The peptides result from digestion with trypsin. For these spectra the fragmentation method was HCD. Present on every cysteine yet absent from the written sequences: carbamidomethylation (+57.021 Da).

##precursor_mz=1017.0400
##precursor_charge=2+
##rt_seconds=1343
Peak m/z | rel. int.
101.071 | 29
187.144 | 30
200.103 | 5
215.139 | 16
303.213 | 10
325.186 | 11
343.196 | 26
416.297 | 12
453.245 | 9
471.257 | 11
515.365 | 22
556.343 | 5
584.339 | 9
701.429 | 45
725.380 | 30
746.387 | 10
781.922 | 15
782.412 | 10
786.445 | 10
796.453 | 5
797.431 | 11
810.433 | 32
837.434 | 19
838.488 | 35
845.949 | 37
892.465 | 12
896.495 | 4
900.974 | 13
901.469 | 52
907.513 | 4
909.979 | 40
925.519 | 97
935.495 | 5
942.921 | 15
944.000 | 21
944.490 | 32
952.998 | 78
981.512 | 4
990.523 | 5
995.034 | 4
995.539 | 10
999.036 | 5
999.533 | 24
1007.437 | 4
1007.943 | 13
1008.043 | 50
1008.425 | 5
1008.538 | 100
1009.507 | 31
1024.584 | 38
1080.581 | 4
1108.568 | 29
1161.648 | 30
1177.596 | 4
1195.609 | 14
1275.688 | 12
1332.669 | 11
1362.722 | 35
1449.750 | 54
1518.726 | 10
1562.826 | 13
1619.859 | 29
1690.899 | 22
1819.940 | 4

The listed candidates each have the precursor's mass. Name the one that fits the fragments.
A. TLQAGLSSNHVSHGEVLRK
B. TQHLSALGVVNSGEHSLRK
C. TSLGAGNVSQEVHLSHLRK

Choose A, TLQAGLSSNHVSHGEVLRK. Matched b and y ions by option: 29 for A, 4 for B and 3 for C.

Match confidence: 90%
What each peak is: 101.071 [Q immonium] | 187.144 [a2] | 200.103 [int QA] | 215.139 [b2] | 303.213 [y2] | 325.186 [b3-H2O] | 343.196 [b3] | 416.297 [y3] | 453.245 [b5-H2O] | 471.257 [b5] | 515.365 [y4] | 556.343 [a6] | 584.339 [b6] | 701.429 [y6] | 725.380 [y13++] | 781.922 [y14++] | 810.433 [y15++] | 837.434 [y16-NH3++] | 838.488 [y7] | 845.949 [y16++] | 900.974 [y17-H2O++] | 901.469 [y17-NH3++] | 907.513 [y8-H2O] | 909.979 [y17++] | 925.519 [y8] | 944.000 [b18++] | 981.512 [a10] | 1008.043 [parent-H2O++] | 1008.538 [parent-NH3++] | 1009.507 [b10] | 1024.584 [y9] | 1080.581 [a11] | 1108.568 [b11] | 1161.648 [y10] | 1177.596 [b12-H2O] | 1195.609 [b12] | 1275.688 [y11] | 1332.669 [b13] | 1362.722 [y12] | 1449.750 [y13] | 1518.726 [b15] | 1562.826 [y14] | 1619.859 [y15] | 1690.899 [y16]